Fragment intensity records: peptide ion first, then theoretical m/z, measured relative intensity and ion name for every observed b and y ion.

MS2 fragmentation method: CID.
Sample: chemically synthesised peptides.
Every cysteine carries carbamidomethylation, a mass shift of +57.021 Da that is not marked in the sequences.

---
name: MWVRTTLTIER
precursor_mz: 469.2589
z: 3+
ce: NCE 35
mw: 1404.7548
mz: [175.119, 209.126, 259.650, 304.162, 316.192, 318.127, 366.716, 388.200, 417.195, 444.742, 495.291, 518.293, 544.825, 573.297, 616.329, 631.377, 637.864, 674.344, 775.392, 888.476]
int: [30, 20, 40, 60, 30, 180, 10, 70, 130, 110, 80, 230, 829, 40, 20, 90, 999, 100, 40, 30]
ion: ["y1", "y3 2+", "y4 2+", "y2", "y5 2+", "b2", "y6 2+", "b6 2+", "b3", "b7 2+", "y8 2+", "y4", "y9 2+", "b4", "b10 2+", "y5", "y10 2+", "b5", "b6", "b7"]

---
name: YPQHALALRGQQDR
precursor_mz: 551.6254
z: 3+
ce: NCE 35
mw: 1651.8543
mz: [175.119, 261.123, 380.196, 389.182, 436.738, 447.745, 472.257, 525.796, 526.241, 528.799, 546.263, 564.318, 597.278, 603.284, 618.336, 632.847, 682.365, 696.876, 710.362, 739.879, 745.403, 781.399, 872.470]
int: [100, 100, 50, 75, 75, 25, 200, 150, 150, 450, 425, 949, 75, 75, 25, 999, 25, 775, 50, 474, 300, 50, 25]
ion: ["y1", "b2", "y6 2+", "b3", "y7 2+", "b8 2+", "y8 2+", "b9 2+", "b4", "y9 2+", "y4", "y10 2+", "b5", "y5", "b11 2+", "y11 2+", "b12 2+", "y12 2+", "b6", "b13 2+", "y13 2+", "b7", "y7"]

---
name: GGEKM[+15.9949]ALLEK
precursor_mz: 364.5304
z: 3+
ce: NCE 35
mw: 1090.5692
mz: [115.050, 147.113, 195.123, 244.093, 251.665, 260.115, 276.155, 287.184, 295.634, 352.176, 372.188, 389.239, 408.718, 424.749, 473.239, 489.270, 502.324, 517.781, 519.223, 573.361, 590.260, 703.344]
int: [20, 40, 40, 20, 60, 50, 70, 30, 120, 549, 20, 999, 60, 100, 70, 280, 130, 20, 30, 50, 190, 40]
ion: ["b2", "y1", "y3 2+", "b3", "y4 2+", "b5 2+", "y2", "y5 2+", "b6 2+", "b7 2+", "b4", "y3", "b8 2+", "y7 2+", "b9 2+", "y8 2+", "y4", "y9 2+", "b5", "y5", "b6", "b7"]

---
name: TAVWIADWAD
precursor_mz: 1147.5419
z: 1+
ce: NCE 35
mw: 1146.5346
mz: [458.240, 571.324, 577.225, 642.361, 690.309, 757.388, 876.389, 943.467, 975.457, 1014.504, 1046.494]
int: [30, 90, 20, 130, 60, 210, 210, 999, 50, 929, 20]
ion: ["b4", "b5", "y5", "b6", "y6", "b7", "y7", "b8", "y8", "b9", "y9"]

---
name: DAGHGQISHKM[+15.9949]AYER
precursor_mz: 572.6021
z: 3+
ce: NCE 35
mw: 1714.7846
mz: [175.119, 381.152, 407.200, 438.173, 452.207, 467.225, 475.729, 516.255, 519.245, 566.232, 589.772, 639.817, 668.327, 679.316, 685.297, 706.822, 736.857, 765.368, 766.348, 771.344, 813.392, 903.407]
int: [42, 166, 229, 62, 21, 42, 125, 229, 104, 270, 21, 42, 999, 83, 229, 21, 146, 250, 83, 166, 83, 42]
ion: ["y1", "b4", "y6 2+", "b5", "b9 2+", "y3", "y7 2+", "b10 2+", "y8 2+", "b6", "b11 2+", "y10 2+", "y11 2+", "b7", "y5", "b13 2+", "y12 2+", "y13 2+", "b8", "b14 2+", "y6", "b9"]

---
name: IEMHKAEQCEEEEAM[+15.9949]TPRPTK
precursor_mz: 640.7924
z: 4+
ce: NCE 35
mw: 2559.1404
mz: [243.134, 248.160, 345.213, 350.211, 374.174, 419.518, 420.208, 423.729, 459.247, 462.532, 478.557, 484.237, 501.314, 505.547, 511.233, 523.769, 531.901, 548.561, 564.252, 572.240, 574.587, 588.290, 598.367, 621.252, 628.774, 652.811, 683.979, 687.285, 693.295, 699.415, 710.365, 717.332, 729.665, 739.319, 757.816, 771.670, 773.345, 797.348, 805.352, 816.359, 822.337, 839.408, 846.450, 857.856, 861.377, 917.487, 925.898, 931.374, 961.417, 967.467, 1025.464, 1046.530, 1093.994]
int: [70, 10, 20, 20, 20, 10, 20, 170, 110, 20, 10, 40, 20, 10, 40, 30, 40, 40, 80, 30, 30, 130, 140, 100, 150, 80, 110, 10, 70, 80, 20, 100, 330, 40, 60, 10, 999, 110, 80, 320, 150, 80, 110, 90, 30, 30, 10, 40, 40, 30, 90, 10, 20]
ion: ["b2", "y2", "y3", "y6 2+", "b3", "b10 3+", "b7 2+", "y7 2+", "y8 2+", "b11 3+", "y12 3+", "b8 2+", "y4", "b12 3+", "b4", "y9 2+", "y13 3+", "b13 3+", "b9 2+", "b14 3+", "y14 3+", "y10 2+", "y5", "b15 3+", "b10 2+", "y11 2+", "y17 3+", "b17 3+", "b11 2+", "y6", "b6", "y12 2+", "y18 3+", "b18 3+", "b12 2+", "b19 3+", "y19 3+", "y13 2+", "b20 3+", "y20 3+", "b13 2+", "b7", "y7", "b14 2+", "y14 2+", "y8", "y15 2+", "b15 2+", "y16 2+", "b8", "y17 2+", "y9", "y18 2+"]

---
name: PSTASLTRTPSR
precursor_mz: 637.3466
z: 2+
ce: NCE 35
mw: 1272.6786
mz: [286.140, 357.177, 359.204, 415.746, 444.209, 458.248, 459.262, 460.251, 494.780, 506.775, 545.304, 550.291, 557.293, 588.820, 616.353, 658.341, 717.400, 814.442, 830.484, 915.489, 917.516, 1012.542, 1099.574]
int: [53, 79, 263, 26, 53, 53, 105, 342, 105, 79, 131, 53, 79, 184, 999, 53, 79, 315, 53, 210, 53, 26, 368]
ion: ["b3", "b4", "y3", "y7 2+", "b5", "b9 2+", "y8 2+", "y4", "y9 2+", "b10 2+", "y10 2+", "b11 2+", "b6", "y11 2+", "y5", "b7", "y6", "b8", "y7", "b9", "y8", "b10", "b11"]

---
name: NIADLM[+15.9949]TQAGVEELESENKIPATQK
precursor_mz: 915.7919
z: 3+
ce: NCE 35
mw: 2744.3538
mz: [299.171, 414.198, 447.256, 527.282, 544.309, 558.306, 622.828, 657.393, 674.318, 679.370, 743.891, 775.365, 785.488, 808.412, 857.947, 886.457, 899.531, 903.424, 921.976, 974.461, 986.005, 1028.573, 1031.483, 1036.529, 1044.991, 1101.533, 1110.047, 1115.605, 1130.551, 1166.589, 1224.102, 1236.102, 1244.648, 1259.594, 1300.131]
int: [20, 20, 10, 20, 60, 10, 10, 30, 30, 20, 20, 20, 20, 40, 30, 210, 40, 80, 40, 20, 120, 20, 20, 280, 10, 90, 320, 20, 30, 210, 460, 10, 10, 999, 30]
ion: ["b3", "b4", "y4", "b5", "y5", "y10 2+", "y11 2+", "y6", "b6", "y12 2+", "y13 2+", "b7", "y7", "y14 2+", "y15 2+", "y16 2+", "y8", "b8", "y17 2+", "b9", "y18 2+", "y9", "b10", "y19 2+", "b19 2+", "b20 2+", "y20 2+", "y10", "b11", "y21 2+", "y22 2+", "b23 2+", "y11", "b12", "b24 2+"]

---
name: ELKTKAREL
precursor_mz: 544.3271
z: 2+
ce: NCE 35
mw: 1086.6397
mz: [243.134, 359.216, 371.229, 414.259, 417.246, 423.264, 472.277, 478.780, 479.806, 488.283, 600.372, 616.378, 671.409, 717.425, 827.510, 845.520]
int: [60, 30, 60, 180, 90, 799, 120, 619, 999, 629, 50, 400, 10, 729, 20, 100]
ion: ["b2", "y6 2+", "b3", "b7 2+", "y3", "y7 2+", "b4", "b8 2+", "y8 2+", "y4", "b5", "y5", "b6", "y6", "b7", "y7"]

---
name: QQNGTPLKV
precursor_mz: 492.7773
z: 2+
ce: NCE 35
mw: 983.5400
mz: [246.181, 359.265, 428.189, 434.238, 456.318, 529.237, 557.366, 614.387, 728.430, 739.373, 867.468]
int: [294, 59, 118, 999, 999, 118, 59, 118, 118, 235, 118]
ion: ["y2", "y3", "b4", "b8 2+", "y4", "b5", "y5", "y6", "y7", "b7", "b8"]

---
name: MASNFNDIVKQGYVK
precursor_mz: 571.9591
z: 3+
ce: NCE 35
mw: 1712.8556
mz: [203.085, 467.790, 551.228, 560.776, 582.325, 655.859, 712.880, 756.396, 784.382, 791.915]
int: [50, 30, 20, 100, 40, 50, 90, 999, 20, 460]
ion: ["b2", "y8 2+", "b5", "b10 2+", "y10 2+", "y11 2+", "y12 2+", "y13 2+", "b14 2+", "y14 2+"]

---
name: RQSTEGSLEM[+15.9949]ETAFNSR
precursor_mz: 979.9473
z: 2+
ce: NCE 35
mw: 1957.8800
mz: [602.289, 695.347, 971.425, 988.469, 1357.605]
int: [666, 666, 999, 666, 666]
ion: ["b5", "y6", "y8", "b9", "y12"]

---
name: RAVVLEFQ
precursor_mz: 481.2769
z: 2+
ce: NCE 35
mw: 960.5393
mz: [147.076, 294.145, 327.214, 334.708, 408.242, 423.187, 426.282, 536.271, 539.366, 635.340, 668.409, 734.408, 815.477]
int: [190, 789, 100, 20, 170, 230, 260, 210, 460, 70, 999, 20, 829]
ion: ["y1", "y2", "b3", "b6 2+", "b7 2+", "y3", "b4", "y4", "b5", "y5", "b6", "y6", "b7"]

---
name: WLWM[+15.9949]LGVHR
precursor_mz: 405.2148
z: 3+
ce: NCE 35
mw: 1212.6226
mz: [234.638, 291.180, 300.171, 312.178, 364.697, 411.246, 457.737, 468.268, 514.279, 581.352]
int: [18, 18, 196, 36, 143, 36, 999, 54, 339, 36]
ion: ["y4 2+", "y5 2+", "b2", "y2", "y6 2+", "y3", "y7 2+", "y4", "y8 2+", "y5"]